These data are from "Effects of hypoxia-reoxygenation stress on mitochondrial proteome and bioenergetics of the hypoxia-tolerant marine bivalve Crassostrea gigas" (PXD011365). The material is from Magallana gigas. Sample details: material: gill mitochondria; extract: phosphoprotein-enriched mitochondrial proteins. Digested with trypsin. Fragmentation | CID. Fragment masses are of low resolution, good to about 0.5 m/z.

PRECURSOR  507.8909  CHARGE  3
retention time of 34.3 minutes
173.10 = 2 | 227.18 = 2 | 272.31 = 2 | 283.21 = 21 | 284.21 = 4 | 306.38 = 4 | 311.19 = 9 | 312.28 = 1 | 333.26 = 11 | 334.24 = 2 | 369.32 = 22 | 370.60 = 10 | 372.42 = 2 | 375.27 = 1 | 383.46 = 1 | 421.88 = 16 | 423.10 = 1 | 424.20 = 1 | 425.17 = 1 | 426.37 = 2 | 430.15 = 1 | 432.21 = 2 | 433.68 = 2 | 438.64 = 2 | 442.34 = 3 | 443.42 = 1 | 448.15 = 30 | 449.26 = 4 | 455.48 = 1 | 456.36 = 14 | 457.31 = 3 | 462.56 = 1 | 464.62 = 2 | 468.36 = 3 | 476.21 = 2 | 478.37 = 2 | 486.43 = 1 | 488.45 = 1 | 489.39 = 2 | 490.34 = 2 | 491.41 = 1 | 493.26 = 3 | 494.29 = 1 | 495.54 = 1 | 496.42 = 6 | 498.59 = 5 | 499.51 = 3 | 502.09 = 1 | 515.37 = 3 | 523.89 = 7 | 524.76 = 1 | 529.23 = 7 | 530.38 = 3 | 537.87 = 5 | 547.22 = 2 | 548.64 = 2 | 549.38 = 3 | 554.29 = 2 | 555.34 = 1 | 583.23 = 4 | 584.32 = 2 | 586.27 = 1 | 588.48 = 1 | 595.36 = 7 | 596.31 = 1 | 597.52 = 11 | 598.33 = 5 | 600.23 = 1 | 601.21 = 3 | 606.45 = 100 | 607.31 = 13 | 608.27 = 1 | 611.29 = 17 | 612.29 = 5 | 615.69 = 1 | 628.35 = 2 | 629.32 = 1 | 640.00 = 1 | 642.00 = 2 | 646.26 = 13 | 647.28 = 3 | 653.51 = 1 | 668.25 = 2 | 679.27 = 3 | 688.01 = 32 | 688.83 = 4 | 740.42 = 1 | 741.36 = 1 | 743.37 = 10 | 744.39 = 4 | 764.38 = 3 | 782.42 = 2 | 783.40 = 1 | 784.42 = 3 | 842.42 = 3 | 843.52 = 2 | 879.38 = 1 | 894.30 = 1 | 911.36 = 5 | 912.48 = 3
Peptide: FYDKGGNEYDGTR 0.99
Chemical formula: C66H92N18O24 | Calculated monoisotopic mass: 1520.6532 Da | Share of listed intensity explained: 52% | Bond coverage: 5 of 12 | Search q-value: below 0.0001 | Order not fixed by the main ion series: D3-N7, E8-Y9, G11-R13
Assignments: 333.26 = y3 +GTR | 448.15 = y4 +D | 370.60 = y6^2 +EY | 606.45 = y11^2 | 688.01 = y12^2 +Y | 311.19 = b2 +FY | 782.42 = b7 | 537.87 = b9^2 +EY | 595.36 = b10^2 +D | 597.52 = y11-H2O^2 | 764.38 = b7-H2O | 283.21 = a2 | 456.36 = y8^2 or b8^2 | 611.29 = y5 or b5 | 449.26 = y4 M+1 | 783.40 = b7 M+1